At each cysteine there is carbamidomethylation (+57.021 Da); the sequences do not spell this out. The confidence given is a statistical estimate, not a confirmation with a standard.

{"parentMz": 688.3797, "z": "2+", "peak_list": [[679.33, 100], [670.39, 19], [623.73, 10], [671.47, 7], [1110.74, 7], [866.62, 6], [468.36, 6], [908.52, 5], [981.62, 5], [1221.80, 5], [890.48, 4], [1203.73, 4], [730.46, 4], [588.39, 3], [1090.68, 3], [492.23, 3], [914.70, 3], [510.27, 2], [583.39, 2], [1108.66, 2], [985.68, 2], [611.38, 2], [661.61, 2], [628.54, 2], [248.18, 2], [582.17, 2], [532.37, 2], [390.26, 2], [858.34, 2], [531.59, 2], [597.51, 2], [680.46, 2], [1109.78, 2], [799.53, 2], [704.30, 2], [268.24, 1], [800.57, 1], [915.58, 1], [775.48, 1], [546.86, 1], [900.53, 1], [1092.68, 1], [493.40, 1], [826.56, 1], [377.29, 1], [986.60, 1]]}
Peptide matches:
1) EK(+8)EDK(+8)FDSIIK(+8) [99%]
Precursor mass error: -0.6 ppm; Bonds covered: 9 of 10; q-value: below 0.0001; Species: Staphylococcus aureus; Precursor neutral mass: 1374.745 Da
Marked peaks: 268.24 (y2+), 468.36 (y4+), 492.23 (b4-H2O+), 510.27 (b4+), 583.39 (y5+), 611.38 (b10++), 623.73 (y10++), 679.33 (precursor-H2O++), 730.46 (y6+), 866.62 (y7+), 890.48 (b7-H2O+), 908.52 (b7+), 981.62 (y8+), 1090.68 (b9-H2O+), 1108.66 (b9+), 1109.78 (b9+ isotope), 1110.74 (y9+), 1203.73 (b10-H2O+), 1221.80 (b10+)

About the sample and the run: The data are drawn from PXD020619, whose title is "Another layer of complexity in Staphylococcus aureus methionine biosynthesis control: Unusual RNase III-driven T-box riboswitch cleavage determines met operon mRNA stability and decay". The sample derives from Staphylococcus aureus subsp. aureus str. Newman. Glass-bead lysis, TCEP reduction, iodoacetamide alkylation, tryptic in-solution digest, C18 ZipTip desalting; nanoLC (20 cm C18, 180 min acetonitrile gradient) on Orbitrap Elite/Velos Pro, full scan at 60,000 resolution, top-20 CID MS/MS in ion trap. The sample: strain: Newman; material: cells; medium: chemically defined medium without methionine; treatment: methionine addition after methionine deprivation; dose: 10 mM methionine. Protease: trypsin. Fragments were measured at unit resolution, so match them within 0.5 m/z.